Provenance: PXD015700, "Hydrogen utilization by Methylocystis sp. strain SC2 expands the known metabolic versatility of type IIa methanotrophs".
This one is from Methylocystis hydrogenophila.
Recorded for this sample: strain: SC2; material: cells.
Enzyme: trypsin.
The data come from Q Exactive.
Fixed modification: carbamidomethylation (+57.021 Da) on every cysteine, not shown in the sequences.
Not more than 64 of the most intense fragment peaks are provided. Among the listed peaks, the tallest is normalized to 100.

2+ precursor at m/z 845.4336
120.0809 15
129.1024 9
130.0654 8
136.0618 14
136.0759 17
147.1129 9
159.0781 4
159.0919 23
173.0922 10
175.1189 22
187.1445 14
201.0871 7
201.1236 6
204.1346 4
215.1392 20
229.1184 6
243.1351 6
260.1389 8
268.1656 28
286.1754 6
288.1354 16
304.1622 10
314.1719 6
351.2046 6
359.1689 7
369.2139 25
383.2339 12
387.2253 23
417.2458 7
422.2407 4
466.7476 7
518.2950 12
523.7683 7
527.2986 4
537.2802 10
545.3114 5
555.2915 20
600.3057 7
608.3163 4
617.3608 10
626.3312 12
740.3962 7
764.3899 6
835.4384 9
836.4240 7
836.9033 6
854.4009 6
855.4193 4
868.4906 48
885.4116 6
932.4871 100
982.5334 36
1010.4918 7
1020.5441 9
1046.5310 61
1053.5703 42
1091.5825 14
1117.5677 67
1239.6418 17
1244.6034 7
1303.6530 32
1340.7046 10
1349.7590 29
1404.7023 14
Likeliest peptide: ATLTWANPAM[Oxidation]VTLER
ID confidence: 99%
PTMs: oxidation on M10 | Elemental formula: C74H120N20O23S | Calculated monoisotopic mass: 1688.8556 Da | Mass error: -1.7 ppm | Intensity explained: 75% | Bond coverage: 13 of 14 | Precursor neutral mass: 1688.853 Da
Assignments:
mz,ion
175.1189,y1
304.1622,y2
417.2458,y3
518.2950,y4
617.3608,y5
764.3899,y6
835.4384,y7
932.4871,y8
466.7476,y8++
1046.5310,y9
523.7683,y9++
1117.5677,y10
1303.6530,y11
1404.7023,y12
173.0922,b2
286.1754,b3
387.2253,b4
868.4906,y8-CH4SO
982.5334,y9-CH4SO
1053.5703,y10-CH4SO
1239.6418,y11-CH4SO
1340.7046,y12-CH4SO
268.1656,b3-H2O
369.2139,b4-H2O
555.2915,b5-H2O
626.3312,b6-H2O
836.4240,p-H2O++
187.1445,int(TL-CO)
201.1236,int(VT)
215.1392,int(TL)
243.1351,int(LE)
260.1389,int(TW-CO)
288.1354,int(TW)
359.1689,int(TWA)
159.0919,imm(W)